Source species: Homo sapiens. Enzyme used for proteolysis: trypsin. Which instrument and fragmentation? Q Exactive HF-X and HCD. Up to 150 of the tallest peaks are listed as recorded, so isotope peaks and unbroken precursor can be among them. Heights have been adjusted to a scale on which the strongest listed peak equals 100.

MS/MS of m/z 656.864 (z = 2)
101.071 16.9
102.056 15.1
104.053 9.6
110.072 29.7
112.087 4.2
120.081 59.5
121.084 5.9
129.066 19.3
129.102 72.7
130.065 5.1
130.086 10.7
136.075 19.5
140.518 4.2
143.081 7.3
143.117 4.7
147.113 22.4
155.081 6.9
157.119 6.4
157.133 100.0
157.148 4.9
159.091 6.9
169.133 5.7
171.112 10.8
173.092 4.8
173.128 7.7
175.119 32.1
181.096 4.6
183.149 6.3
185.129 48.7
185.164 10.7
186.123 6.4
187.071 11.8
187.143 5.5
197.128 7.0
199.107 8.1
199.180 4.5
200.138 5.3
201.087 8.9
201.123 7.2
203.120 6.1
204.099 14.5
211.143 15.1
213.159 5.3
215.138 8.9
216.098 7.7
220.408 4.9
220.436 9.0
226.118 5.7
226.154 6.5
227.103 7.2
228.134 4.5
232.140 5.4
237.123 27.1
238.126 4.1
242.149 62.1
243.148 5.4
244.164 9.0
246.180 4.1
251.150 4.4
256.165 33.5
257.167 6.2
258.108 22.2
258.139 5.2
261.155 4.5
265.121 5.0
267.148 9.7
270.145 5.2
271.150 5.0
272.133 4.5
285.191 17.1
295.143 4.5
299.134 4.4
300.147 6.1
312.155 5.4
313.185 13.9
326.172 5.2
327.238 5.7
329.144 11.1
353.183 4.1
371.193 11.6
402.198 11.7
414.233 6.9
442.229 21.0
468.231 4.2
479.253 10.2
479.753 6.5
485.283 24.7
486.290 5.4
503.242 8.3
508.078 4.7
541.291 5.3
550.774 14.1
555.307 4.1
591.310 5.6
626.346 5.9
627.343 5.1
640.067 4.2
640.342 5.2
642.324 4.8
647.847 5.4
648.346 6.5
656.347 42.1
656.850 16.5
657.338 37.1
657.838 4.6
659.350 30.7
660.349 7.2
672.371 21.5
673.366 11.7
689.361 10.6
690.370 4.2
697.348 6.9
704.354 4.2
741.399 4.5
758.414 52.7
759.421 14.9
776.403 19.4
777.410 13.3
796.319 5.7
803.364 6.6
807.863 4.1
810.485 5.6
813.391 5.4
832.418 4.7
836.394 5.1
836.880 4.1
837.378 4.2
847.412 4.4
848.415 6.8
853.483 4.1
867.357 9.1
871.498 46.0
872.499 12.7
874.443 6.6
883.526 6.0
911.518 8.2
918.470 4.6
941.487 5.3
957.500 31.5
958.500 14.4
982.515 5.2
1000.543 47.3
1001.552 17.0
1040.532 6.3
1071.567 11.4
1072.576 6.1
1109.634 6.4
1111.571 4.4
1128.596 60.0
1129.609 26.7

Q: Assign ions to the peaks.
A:
y1 +R: 175.12
y7: 758.41
y8 +L: 871.50
y9 +E: 1000.54
y10 +A: 1071.57
b2 +LQ: 242.15
b3 +A: 313.19
b4 +E: 442.23
b5 +L: 555.31
b6 +A: 626.35
y7-NH3: 741.40
y7-NH3²⁺: 371.19
y8-H2O: 853.48
y9-H2O: 982.52
y11-H2O²⁺: 591.31
a3: 285.19
a4: 414.23
precursor-H2O²⁺: 647.85
precursor-NH3²⁺: 648.35
int. LAA: 256.17
int. QAE: 329.14
immonium Q: 101.07
immonium E: 102.06
immonium R-NH3: 112.09
int. LAA M+1: 257.17
y7 M+1: 759.42
y8 M+1: 872.50
y9 M+1: 1001.55
y10 M+1: 1072.58

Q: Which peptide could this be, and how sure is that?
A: LQAELAAQEALR
Probability correct: 99%

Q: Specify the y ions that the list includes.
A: y1, y7, y8, y9 and y10.

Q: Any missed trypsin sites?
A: None present.